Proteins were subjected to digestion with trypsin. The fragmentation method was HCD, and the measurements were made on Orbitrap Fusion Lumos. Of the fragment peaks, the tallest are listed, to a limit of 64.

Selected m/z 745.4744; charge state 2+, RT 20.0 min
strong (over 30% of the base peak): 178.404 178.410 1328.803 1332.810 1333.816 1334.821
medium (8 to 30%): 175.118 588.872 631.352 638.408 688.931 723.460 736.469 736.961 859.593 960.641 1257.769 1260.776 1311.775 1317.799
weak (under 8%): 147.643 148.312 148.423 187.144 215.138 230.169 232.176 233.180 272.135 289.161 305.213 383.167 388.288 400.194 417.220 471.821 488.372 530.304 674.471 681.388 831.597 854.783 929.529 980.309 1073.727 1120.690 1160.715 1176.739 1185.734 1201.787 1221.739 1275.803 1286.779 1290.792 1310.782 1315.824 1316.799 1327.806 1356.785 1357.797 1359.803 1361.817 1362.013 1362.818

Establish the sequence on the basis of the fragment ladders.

Precursor: m/z 745.4744; charge: 2+; neutral mass: 1488.934 Da.

y series from the C-terminal end, starting value H2O + H+ (19.018):
y1 175.118: +156.100 = R
y2 289.161: +114.043 = N
y3 417.220: +128.059 = Q
y4 530.304: +113.084 = L/I
y5 631.352: +101.048 = T
y7 1176.739: +545.387 = a gap consistent with K(+304.21) + L/I
y8 1275.803: +99.064 = V
From the end of the y ladder to the whole peptide (MH+): 214.14 = a gap consistent with L/I + T

With a proton (1.007) as the starting point, the b ladder from the N-terminus reads:
b2 215.138: +214.131 = a gap consistent with L/I + T
b 859.593: +644.455 = a stretch of undetermined residues
b 960.641: +101.048 = T
b 1073.727: +113.086 = L/I
b 1201.787: +128.060 = Q
b 1315.824: +114.037 = N
Subtract the last b ion from the whole peptide (MH+, less water): 156.11 = R

So far the sequence reads <gap 214.131>V<gap 545.387>TLQNR, with masses in place of the unread parts. L = Leu or Ile.

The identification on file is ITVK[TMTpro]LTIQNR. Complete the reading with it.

214.131 = IT (calculated 214.132)
545.387 = K[TMTpro]L (calculated 545.386)
Total: 1488.931 Da calculated, 1488.934 Da from the precursor.

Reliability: very high, 99%
Peak labels: 175.118 is y(1) | 289.161 is y(2) | 417.220 is y(3) | 530.304 is y(4) | 631.352 is y(5) | 1176.739 is y(7) | 588.872 is y(7) 2+ | 1275.803 is y(8) | 638.408 is y(8) 2+ | 688.931 is y(9) 2+ | 215.138 is b(2) | 859.593 is b(5) | 960.641 is b(6) | 1073.727 is b(7) | 1201.787 is b(8) | 1315.824 is b(9) | 272.135 is y(2)-NH3 | 400.194 is y(3)-NH3 | 471.821 is b(6)-H2O 2+ | 187.144 is a(2) | 831.597 is a(5) | 736.469 is prec-H2O 2+ | 736.961 is prec-NH3 2+ | 305.213 is whole tag